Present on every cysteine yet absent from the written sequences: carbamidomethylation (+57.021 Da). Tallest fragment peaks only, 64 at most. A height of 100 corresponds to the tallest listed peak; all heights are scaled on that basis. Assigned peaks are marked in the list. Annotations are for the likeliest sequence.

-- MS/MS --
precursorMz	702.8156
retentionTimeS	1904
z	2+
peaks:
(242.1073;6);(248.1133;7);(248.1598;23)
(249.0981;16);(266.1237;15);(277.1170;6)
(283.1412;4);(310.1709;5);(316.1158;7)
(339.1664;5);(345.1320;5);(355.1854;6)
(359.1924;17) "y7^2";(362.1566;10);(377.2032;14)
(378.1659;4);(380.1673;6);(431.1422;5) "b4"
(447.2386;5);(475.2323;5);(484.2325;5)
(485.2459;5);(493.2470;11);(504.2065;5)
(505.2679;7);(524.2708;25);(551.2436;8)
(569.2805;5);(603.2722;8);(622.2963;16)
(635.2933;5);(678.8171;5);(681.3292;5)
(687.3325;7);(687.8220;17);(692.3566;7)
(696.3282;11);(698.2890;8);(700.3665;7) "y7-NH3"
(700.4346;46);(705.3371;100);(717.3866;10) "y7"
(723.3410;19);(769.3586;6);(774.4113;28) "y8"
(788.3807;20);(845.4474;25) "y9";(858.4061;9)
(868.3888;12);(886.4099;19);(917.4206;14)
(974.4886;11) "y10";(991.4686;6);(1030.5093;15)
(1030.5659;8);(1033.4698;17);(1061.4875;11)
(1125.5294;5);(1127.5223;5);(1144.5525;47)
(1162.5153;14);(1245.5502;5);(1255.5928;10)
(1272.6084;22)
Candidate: DEGEEAGGGVESLR (probable)
Modified residues: none; Explained intensity: 12%; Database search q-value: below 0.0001; Organism: Arabidopsis thaliana; Neutral mass: 1403.617 Da

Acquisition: Source organism: Arabidopsis thaliana. The sample: extract: IgG bead affinity purification, in-gel tryptic digest. Cleavage enzyme: trypsin. MS/MS acquired on maXis.